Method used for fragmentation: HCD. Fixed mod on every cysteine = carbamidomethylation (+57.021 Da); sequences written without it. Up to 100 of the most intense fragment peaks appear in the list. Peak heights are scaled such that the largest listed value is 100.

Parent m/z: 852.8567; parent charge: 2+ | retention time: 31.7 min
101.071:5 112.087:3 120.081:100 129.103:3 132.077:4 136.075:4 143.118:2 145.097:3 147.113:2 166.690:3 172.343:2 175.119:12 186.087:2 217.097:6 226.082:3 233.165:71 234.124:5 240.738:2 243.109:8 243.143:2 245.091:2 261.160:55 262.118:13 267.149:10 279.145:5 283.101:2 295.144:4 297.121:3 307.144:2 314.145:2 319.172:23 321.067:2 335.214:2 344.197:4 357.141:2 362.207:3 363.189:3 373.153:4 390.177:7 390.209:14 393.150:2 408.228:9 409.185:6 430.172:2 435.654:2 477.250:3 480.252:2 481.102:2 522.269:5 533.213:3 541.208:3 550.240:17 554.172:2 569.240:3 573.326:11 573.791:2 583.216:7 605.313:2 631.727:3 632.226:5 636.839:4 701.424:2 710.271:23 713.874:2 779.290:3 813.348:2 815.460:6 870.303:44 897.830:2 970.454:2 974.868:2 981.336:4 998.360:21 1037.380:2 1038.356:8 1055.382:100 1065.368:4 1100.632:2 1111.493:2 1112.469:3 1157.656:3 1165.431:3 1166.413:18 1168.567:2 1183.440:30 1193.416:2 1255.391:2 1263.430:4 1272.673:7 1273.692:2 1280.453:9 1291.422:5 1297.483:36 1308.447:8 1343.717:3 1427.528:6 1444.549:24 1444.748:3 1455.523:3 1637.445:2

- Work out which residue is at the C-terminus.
  Arginine, written R.

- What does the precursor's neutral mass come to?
  Subtract 1.00728 from the m/z and multiply the result by 2: 1703.699 Da.

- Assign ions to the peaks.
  {"175.12": "y1+", "319.17": "y3+", "390.21": "y4+", "550.24": "y5+", "710.27": "y6+", "870.30": "y7+", "435.65": "y7++", "998.36": "y8+", "1055.38": "y9+", "1183.44": "y10+", "1297.48": "y11+", "1444.55": "y12+", "261.16": "b2+", "408.23": "b3+", "522.27": "b4+", "533.21": "y5-NH3+", "981.34": "y8-NH3+", "1037.38": "y9-H2O+", "1038.36": "y9-NH3+", "1165.43": "y10-H2O+", "1166.41": "y10-NH3+", "583.22": "y10-H2O++", "1280.45": "y11-NH3+", "1427.53": "y12-NH3+", "233.17": "a2+", "186.09": "internal QG", "234.12": "internal FN-CO", "243.11": "internal NQ", "262.12": "internal FN", "267.15": "internal FF-CO", "295.14": "internal FF", "314.15": "internal QGQ", "321.07": "internal CC", "390.18": "internal FNQ", "409.19": "internal FFN", "481.10": "internal CCC", "101.07": "imm. Q", "112.09": "imm. R-NH3", "120.08": "imm. F"}

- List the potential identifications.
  {"LFFNQGQCCCAGSR": "99%"}

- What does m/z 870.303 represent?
  The signal at m/z 870.303 is annotated y7+: the last 7 residues (CCCAGSR), charge 1+.

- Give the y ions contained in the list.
  y1, y3, y4, y5, y6, y7, y8, y9, y10, y11 and y12.

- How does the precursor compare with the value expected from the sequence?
  The calculated m/z is 852.8556, so the error is +1.3 ppm.

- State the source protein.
  Aldehyde dehydrogenase, mitochondrial (ALDH2, P05091), residues 311 to 324.